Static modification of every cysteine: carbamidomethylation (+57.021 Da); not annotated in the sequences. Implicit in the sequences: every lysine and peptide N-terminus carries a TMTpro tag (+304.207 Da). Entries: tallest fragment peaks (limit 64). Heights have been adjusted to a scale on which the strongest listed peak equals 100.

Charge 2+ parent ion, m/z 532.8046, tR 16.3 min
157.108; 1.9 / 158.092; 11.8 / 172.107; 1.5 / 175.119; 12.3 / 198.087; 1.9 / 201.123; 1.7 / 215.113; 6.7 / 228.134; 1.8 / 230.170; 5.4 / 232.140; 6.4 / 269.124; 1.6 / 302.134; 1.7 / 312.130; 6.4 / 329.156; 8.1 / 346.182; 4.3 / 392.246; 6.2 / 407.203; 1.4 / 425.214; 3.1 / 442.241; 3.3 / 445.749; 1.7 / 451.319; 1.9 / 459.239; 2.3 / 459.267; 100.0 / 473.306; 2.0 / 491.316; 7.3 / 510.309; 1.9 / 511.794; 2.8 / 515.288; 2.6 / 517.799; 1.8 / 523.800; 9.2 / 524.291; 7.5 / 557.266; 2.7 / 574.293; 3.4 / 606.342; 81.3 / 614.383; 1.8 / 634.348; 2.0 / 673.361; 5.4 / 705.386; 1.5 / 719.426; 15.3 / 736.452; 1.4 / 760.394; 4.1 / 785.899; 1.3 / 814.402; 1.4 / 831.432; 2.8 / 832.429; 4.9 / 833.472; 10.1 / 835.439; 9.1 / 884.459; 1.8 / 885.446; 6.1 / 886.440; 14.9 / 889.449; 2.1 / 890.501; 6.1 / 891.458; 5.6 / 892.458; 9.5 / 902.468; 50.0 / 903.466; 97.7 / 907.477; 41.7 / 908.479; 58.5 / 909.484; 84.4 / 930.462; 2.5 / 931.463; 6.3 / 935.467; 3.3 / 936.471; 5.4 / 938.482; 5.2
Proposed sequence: SVDLNGR (99%)
Mods: only the fixed ones | Formula: C38[13C]7H78N12[15N]2O15 | Theoretical neutral mass: 1063.5947 Da | Error: -0.0 ppm | Neutral mass: 1063.595 Da | Peptide ends: one end was not made by the enzyme
Fragment assignments:
157.108; 1.9 "y(1)-H2O+" / 158.092; 11.8 "y(1)-NH3+" / 172.107; 1.5 "unknown" / 175.119; 12.3 "y(1)+" / 198.087; 1.9 "unknown" / 201.123; 1.7 "unknown" / 215.113; 6.7 "y(2)-NH3+" / 228.134; 1.8 "unknown" / 230.170; 5.4 "unknown" / 232.140; 6.4 "y(2)+" / 269.124; 1.6 "unknown" / 302.134; 1.7 "unknown" / 312.130; 6.4 "unknown" / 329.156; 8.1 "y(3)-NH3+" / 346.182; 4.3 "y(3)+" / 392.246; 6.2 "b(1)+" / 407.203; 1.4 "unknown" / 425.214; 3.1 "unknown" / 442.241; 3.3 "y(4)-NH3+" / 445.749; 1.7 "unknown" / 451.319; 1.9 "unknown" / 459.239; 2.3 "unknown" / 459.267; 100.0 "y(4)+" / 473.306; 2.0 "b(2)-H2O+" / 491.316; 7.3 "b(2)+" / 510.309; 1.9 "unknown" / 511.794; 2.8 "unknown" / 515.288; 2.6 "unknown" / 517.799; 1.8 "unknown" / 523.800; 9.2 "p-H2O++" / 524.291; 7.5 "p-NH3++" / 557.266; 2.7 "y(5)-NH3+" / 574.293; 3.4 "y(5)+" / 606.342; 81.3 "b(3)+" / 614.383; 1.8 "unknown" / 634.348; 2.0 "unknown" / 673.361; 5.4 "y(6)+" / 705.386; 1.5 "unknown" / 719.426; 15.3 "b(4)+" / 736.452; 1.4 "unknown" / 760.394; 4.1 "unknown" / 785.899; 1.3 "unknown" / 814.402; 1.4 "unknown" / 831.432; 2.8 "unknown" / 832.429; 4.9 "unknown" / 833.472; 10.1 "b(5)+" / 835.439; 9.1 "unknown" / 884.459; 1.8 "unknown" / 885.446; 6.1 "unknown" / 886.440; 14.9 "unknown" / 889.449; 2.1 "unknown" / 890.501; 6.1 "unknown" / 891.458; 5.6 "unknown" / 892.458; 9.5 "unknown" / 902.468; 50.0 "unknown" / 903.466; 97.7 "unknown" / 907.477; 41.7 "unknown" / 908.479; 58.5 "unknown" / 909.484; 84.4 "unknown" / 930.462; 2.5 "unknown" / 931.463; 6.3 "unknown" / 935.467; 3.3 "unknown" / 936.471; 5.4 "unknown" / 938.482; 5.2 "unknown"

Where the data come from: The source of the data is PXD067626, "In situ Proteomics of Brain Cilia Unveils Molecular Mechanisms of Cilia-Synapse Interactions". organism=Mus musculus. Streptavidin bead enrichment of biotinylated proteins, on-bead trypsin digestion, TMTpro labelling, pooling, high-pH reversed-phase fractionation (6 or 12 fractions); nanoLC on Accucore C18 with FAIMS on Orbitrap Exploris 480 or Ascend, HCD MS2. Experimental condition: extract: streptavidin-enriched biotinylated proteins; fraction: fraction 4. Digested with trypsin. The method of fragmentation was HCD.